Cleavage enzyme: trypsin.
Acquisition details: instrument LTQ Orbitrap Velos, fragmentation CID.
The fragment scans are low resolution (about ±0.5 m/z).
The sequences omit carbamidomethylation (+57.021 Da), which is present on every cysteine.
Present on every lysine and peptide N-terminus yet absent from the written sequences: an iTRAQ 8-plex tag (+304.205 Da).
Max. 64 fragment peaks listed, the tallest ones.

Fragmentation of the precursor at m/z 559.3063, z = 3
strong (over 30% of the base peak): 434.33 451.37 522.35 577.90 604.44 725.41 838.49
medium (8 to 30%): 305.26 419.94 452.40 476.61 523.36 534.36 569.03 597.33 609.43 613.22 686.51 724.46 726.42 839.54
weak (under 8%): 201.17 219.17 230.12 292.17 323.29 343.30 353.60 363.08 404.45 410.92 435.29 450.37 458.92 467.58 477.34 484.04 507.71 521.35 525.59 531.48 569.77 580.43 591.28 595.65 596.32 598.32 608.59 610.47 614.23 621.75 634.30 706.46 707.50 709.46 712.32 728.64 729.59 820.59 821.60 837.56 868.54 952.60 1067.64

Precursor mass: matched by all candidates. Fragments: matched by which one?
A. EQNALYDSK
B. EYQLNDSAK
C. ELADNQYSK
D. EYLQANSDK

The answer is EYQLNDSAK, option B. b and y ion matches: 3 for A, 15 for B, 3 for C and 7 for D.

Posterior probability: 99%
Ions assigned: y_3^2 = 305.26, y_5^2 or b_4^2 = 419.94, b_1 = 434.33, b_1 13C = 435.29, y_1 = 451.37, y_1 13C = 452.40, y_6^2 or b_5^2 = 476.61, y_2 = 522.35, y_2 13C = 523.36, b_6^2 = 534.36, b_7-H2O^2 = 569.03, b_7^2 = 577.90, b_2 = 597.33, b_2 13C = 598.32, b_8-H2O^2 = 604.44, y_3 = 609.43, y_3 13C = 610.47, y_4-H2O = 706.46, y_4 = 724.46, b_3 = 725.41, b_3 13C = 726.42, y_5 or b_4 = 838.49, b_5 = 952.60, b_6 = 1067.64